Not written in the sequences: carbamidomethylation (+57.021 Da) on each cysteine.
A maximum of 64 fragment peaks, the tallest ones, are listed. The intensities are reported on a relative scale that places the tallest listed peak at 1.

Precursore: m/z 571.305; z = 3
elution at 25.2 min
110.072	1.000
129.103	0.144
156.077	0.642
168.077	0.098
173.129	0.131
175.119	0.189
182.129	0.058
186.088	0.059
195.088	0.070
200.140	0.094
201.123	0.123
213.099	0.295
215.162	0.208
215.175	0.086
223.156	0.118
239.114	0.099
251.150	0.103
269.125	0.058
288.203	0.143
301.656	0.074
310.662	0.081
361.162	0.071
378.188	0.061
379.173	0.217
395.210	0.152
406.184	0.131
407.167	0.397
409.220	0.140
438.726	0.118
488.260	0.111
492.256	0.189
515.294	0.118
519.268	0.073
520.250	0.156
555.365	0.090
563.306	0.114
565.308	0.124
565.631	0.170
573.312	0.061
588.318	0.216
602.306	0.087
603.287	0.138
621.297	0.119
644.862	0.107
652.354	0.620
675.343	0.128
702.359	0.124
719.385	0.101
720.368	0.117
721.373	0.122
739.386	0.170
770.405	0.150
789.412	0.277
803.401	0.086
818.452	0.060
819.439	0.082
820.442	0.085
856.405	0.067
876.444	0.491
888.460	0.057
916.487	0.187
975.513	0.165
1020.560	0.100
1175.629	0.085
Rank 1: HTRPQVSSVRLM[+15.9949]ER (0.99)
Modified residues: oxidation on M12
Calculated mass: 1710.8948 Da
Protein match: Thymidine kinase 2, mitochondrial (TK2, O00142)
Protein positions: 121-134
Precursor neutral mass: 1710.893 Da
Residues whose order the peaks leave open: H1-T2, R10-E13
Fragment matches: {"y1 +R": 175.119, "y5": 720.368, "y6 +V": 819.439, "b2 +HT": 239.114, "b3 +R": 395.210, "b4 +P": 492.256, "b5 2+ +Q": 310.662, "b6 +V": 719.385, "y7-H2O": 888.460, "b3-NH3": 378.188, "b5-H2O": 602.306, "b5-NH3": 603.287, "b5-H2O 2+": 301.656, "b6-NH3": 702.359, "b9-NH3 2+": 488.260, "parent-H2O 3+": 565.308, "parent-NH3 3+": 565.631, "immonium H": 110.072, "y6 isotope": 820.442}

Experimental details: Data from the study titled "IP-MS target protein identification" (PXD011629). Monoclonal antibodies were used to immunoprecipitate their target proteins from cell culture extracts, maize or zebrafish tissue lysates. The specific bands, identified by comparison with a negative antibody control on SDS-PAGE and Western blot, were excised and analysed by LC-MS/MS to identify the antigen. Conditions of this sample: material: SDS-PAGE gel band of immunoprecipitate; treatment: immunoprecipitation with monoclonal antibody; extract: antibody pull-down, in-gel digest. Proteins were proteolysed with trypsin. The fragmentation method was HCD.